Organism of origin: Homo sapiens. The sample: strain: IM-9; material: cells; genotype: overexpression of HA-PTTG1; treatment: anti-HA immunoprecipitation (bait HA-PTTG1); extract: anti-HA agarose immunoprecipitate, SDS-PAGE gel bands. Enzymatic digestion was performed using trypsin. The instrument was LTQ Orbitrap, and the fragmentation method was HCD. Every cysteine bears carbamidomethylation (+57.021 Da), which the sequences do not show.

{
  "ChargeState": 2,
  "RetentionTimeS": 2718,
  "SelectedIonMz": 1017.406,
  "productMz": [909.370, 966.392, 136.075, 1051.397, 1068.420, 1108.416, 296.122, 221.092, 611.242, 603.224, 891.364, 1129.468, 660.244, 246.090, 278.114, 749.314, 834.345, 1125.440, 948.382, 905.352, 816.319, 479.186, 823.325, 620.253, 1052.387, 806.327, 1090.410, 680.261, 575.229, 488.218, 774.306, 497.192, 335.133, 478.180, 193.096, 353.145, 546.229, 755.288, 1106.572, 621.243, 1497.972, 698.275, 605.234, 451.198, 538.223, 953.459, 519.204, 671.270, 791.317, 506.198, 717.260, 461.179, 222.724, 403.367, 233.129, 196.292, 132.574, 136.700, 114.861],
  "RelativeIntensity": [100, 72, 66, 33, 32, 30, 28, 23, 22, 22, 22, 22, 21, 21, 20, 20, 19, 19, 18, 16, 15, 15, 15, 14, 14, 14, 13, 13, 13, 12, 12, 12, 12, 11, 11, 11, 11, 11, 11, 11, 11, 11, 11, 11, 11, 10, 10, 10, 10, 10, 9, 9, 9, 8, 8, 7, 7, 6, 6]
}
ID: NMGGPYGGGNYGPGGSGGSGGYGG
Certainty: very strong
PTMs: none
Elemental formula: C84H116N26O32S
Theoretical neutral mass: 2032.7970 Da
Matched intensity: 69%
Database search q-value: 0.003
Organism: Homo sapiens
Stretches of unproven order: N1-M2, G3-Y6, P13-G14, S19-G20, Y22-G24
Interpreted peaks: 909.370 is y12; 966.392 is y13; 136.075 is imm Y; 1051.397 is b11-NH3; 1068.420 is b11; 1108.416 is b12-NH3; 296.122 is y3; 221.092 is int YG; 611.242 is y8; 603.224 is b6-NH3; 891.364 is y12-H2O; 1129.468 is y14; 660.244 is b7-NH3; 246.090 is b2; 278.114 is y3-H2O; 1125.440 is b12; 948.382 is y13-H2O; 905.352 is b10; 479.186 is y6-H2O; 620.253 is b6; 680.261 is y9-H2O; 497.192 is y6; 335.133 is y4-H2O; 193.096 is int YG-CO; 353.145 is y4; 546.229 is int PYGGGN; 755.288 is y10; 698.275 is y9; 791.317 is b9; 717.260 is b8-NH3